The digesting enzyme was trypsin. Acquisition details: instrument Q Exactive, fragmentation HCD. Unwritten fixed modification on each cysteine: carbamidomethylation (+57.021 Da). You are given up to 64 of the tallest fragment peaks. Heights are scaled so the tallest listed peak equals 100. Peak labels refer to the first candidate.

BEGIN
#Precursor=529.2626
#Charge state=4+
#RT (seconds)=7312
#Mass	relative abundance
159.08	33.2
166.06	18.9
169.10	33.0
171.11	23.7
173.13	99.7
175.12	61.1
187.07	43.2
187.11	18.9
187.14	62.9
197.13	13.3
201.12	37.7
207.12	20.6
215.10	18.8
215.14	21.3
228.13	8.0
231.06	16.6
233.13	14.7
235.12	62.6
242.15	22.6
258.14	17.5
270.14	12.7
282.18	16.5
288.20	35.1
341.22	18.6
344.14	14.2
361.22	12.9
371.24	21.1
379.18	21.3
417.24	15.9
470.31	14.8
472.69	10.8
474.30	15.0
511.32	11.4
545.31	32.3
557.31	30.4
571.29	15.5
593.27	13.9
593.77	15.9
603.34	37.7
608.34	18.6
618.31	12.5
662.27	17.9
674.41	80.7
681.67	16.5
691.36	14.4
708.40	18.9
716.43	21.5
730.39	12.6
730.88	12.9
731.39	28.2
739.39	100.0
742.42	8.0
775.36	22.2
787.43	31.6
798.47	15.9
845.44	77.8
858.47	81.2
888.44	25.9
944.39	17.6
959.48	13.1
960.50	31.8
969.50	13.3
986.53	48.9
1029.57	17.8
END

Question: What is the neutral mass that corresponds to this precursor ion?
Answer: 2113.021 Da = 4 × (m/z − 1.00728).

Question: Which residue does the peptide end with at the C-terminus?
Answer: Arginine, written R.

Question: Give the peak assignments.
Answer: 175.12 -> y1, 288.20 -> y2, 417.24 -> y3, 545.31 -> y4, 787.43 -> y6, 858.47 -> y7, 986.53 -> y8, 739.39 -> y13++, 681.67 -> y18+++, 187.07 -> b2, 969.50 -> y8-NH3, 730.39 -> y13-H2O++, 730.88 -> y13-NH3++, 159.08 -> a2, 379.18 -> int HPSG

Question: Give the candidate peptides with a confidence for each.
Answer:
- ADDTPHPSGHIQALEQEIR | confident

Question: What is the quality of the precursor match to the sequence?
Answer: Referenced to the computed m/z of 529.2620, the error is +1.2 ppm.

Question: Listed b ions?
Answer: b2.

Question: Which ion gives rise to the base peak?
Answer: The peak at m/z 739.39 is assigned to y13++, which represents the last 13 residues (PSGHIQALEQEIR), charge 2+.

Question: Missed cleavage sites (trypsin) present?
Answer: Count: 0.